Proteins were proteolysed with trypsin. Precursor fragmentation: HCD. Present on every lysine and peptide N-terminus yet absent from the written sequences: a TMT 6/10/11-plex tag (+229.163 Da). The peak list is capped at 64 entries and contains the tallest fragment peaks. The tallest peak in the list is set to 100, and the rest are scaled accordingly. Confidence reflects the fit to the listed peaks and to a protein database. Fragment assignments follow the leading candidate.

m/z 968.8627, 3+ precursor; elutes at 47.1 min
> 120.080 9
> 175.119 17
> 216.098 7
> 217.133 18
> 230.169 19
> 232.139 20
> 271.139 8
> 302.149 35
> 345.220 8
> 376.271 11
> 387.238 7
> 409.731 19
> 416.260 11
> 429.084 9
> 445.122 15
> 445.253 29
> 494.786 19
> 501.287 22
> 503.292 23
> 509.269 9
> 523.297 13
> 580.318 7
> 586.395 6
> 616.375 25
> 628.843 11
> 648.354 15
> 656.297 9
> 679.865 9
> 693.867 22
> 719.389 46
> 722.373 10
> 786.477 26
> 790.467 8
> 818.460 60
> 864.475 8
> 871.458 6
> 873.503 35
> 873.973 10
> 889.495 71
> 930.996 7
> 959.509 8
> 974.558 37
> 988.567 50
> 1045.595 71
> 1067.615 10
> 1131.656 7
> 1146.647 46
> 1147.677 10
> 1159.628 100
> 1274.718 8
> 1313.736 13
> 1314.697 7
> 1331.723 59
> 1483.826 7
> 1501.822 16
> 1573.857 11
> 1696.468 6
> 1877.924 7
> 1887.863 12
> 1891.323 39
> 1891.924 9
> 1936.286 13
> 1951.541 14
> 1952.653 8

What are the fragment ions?
immonium F = 120.080; y1 = 175.119; intact tag = 230.169; y2 = 232.139; int(VGN) = 271.139; int(PFG) = 302.149; y3 = 345.220; y4 = 416.260; b3 = 501.287; y5 = 503.292; y11^2+ = 523.297; y6 = 616.375; y13-H2O^2+ = 628.843; b4 = 648.354; b5 = 719.389; y8 = 786.477; a6 = 790.467; b6 = 818.460; y18-H2O^2+ = 864.475; y9 = 873.503; b7 = 889.495; y10 = 974.558; b8 = 988.567; b9 = 1045.595; y12 = 1146.647; b10 = 1159.628; y13 = 1274.718; y14-H2O = 1313.736; y14-NH3 = 1314.697; y14 = 1331.723; y16-H2O = 1483.826; y16 = 1501.822; b14 = 1573.857

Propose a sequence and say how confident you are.
VGDFAVAVGNPFGLGQTATSGIISALGR (prob. 90%)